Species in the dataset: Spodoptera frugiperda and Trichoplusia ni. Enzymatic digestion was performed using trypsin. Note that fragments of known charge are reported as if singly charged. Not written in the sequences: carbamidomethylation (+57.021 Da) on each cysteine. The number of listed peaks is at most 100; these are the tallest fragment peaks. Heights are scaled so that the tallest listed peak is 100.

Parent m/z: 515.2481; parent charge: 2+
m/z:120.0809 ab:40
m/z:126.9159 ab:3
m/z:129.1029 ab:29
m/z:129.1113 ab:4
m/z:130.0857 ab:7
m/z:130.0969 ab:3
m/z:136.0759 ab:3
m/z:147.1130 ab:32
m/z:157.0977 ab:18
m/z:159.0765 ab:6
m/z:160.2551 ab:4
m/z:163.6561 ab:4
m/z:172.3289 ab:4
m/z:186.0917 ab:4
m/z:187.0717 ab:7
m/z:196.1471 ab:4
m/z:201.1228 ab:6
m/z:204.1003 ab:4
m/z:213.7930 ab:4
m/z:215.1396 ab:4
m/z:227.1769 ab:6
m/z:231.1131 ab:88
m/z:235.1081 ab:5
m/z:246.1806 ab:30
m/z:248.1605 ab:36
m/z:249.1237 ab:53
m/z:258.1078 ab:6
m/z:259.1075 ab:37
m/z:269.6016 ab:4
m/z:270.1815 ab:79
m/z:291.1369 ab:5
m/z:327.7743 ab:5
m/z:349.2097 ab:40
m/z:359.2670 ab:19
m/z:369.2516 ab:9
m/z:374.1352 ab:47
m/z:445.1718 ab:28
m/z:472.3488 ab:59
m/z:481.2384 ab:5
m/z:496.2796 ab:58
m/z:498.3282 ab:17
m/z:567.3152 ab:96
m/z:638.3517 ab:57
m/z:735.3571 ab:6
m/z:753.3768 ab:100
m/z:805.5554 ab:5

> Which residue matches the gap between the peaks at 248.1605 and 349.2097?
The interval measures 101.0492 and matches threonine (T), residue mass 101.0477.

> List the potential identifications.
EFDAAFTTK (99%)

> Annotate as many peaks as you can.
y1 147.1130
y2 248.1605
y3 349.2097
y4 496.2796
y5 567.3152
y6 638.3517
y7 753.3768
y1-H2O 129.1029
y1-NH3 130.0857
b2-H2O 259.1075
b3-H2O 374.1352
b4-H2O 445.1718
a2 249.1237
int. DA-CO 159.0765
int. DA 187.0717
int. DAA 258.1078
immonium F 120.0809

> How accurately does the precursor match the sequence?
A theoretical m/z of 515.2480 puts the error at +0.2 ppm.

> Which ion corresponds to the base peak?
Assignment for m/z 753.3768: y7, i.e. the last 7 residues (DAAFTTK), charge 1+.

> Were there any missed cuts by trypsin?
None were missed.